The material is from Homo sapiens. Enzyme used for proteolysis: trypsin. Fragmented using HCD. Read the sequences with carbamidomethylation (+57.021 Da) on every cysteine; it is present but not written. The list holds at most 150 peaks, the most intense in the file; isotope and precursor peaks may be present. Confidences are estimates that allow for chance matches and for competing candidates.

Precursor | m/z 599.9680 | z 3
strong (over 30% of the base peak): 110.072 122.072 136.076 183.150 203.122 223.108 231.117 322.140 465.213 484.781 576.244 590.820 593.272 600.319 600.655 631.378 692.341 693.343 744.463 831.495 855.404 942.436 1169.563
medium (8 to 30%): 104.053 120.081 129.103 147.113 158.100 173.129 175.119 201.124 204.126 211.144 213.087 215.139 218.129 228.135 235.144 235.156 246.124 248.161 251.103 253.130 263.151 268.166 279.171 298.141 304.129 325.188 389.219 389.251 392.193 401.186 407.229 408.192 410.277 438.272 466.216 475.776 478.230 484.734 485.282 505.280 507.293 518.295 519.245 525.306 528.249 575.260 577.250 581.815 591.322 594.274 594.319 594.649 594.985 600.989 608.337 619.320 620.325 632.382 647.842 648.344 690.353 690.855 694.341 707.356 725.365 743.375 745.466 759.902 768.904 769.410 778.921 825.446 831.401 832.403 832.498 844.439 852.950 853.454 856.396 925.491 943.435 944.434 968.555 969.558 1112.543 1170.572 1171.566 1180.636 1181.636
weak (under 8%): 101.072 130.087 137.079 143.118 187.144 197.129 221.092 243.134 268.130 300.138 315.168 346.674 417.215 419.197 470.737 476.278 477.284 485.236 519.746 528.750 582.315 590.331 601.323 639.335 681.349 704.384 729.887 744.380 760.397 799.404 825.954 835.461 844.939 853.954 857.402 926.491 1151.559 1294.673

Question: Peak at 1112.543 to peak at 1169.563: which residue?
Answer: It works out to 57.020, which fits glycine (G) (residue mass 57.021).

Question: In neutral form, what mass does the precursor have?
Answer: It comes to 1796.882 Da, via (m/z − 1.00728) × 3.

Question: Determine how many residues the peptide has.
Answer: The peptide is 17 residues long.

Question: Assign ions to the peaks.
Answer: 101.072 -> Q immonium | 104.053 -> M immonium | 129.103 -> y1-H2O | 130.087 -> y1-NH3 | 136.076 -> Y immonium | 137.079 -> Y immonium M+1 | 147.113 -> y1 | 173.129 -> LS-CO internal | 183.150 -> PI-CO internal | 201.124 -> LS internal | 203.122 -> a2 | 204.126 -> a2 M+1 | 211.144 -> PI internal | 223.108 -> SY-CO internal | 228.135 -> VQ internal | 231.117 -> b2 | 248.161 -> y2 | 251.103 -> SY internal | 268.166 -> PIG internal | 300.138 -> b3-H2O | 315.168 -> GGLS internal | 325.188 -> PIGG internal | 346.674 -> y6²⁺ | 401.186 -> b4-H2O | 408.192 -> y3 | 419.197 -> b4 | 438.272 -> PIGGL internal | 465.213 -> y4 | 466.216 -> y4 M+1 | 478.230 -> SYVQ internal | 525.306 -> PIGGLS internal | 575.260 -> y5-H2O | 576.244 -> y5-NH3 | 577.250 -> y5-NH3 M+1 | 593.272 -> y5 | 594.274 -> y5 M+1 | 681.349 -> y13-H2O²⁺ | 690.353 -> y13²⁺ | 690.855 -> y13²⁺ M+1 | 692.341 -> y6 | 693.343 -> y6 M+1 | 694.341 -> y6 M+2 | 725.365 -> b8-H2O | 743.375 -> b8 | 744.380 -> b8 M+1 | 855.404 -> y7 | 925.491 -> b10-H2O | 926.491 -> b10-H2O M+1 | 942.436 -> y8 | 943.435 -> y8 M+1 | 944.434 -> y8 M+2 | 1112.543 -> y10 | 1151.559 -> y11-H2O | 1169.563 -> y11 | 1170.572 -> y11 M+1 | 1171.566 -> y11 M+2

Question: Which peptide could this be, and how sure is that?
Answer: MVSTPIGGLSYVQGCTK
Confidence: 99%

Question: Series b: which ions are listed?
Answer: b2, b4 and b8.

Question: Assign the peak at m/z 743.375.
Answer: The m/z 743.375 peak is b8, meaning the first 8 residues (MVSTPIGG), charge 1+.

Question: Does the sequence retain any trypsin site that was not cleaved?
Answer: Count: 0.

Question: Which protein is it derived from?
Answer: Medium-chain acyl-CoA ligase ACSF2, mitochondrial (ACSF2, Q96CM8), residues 50 to 66.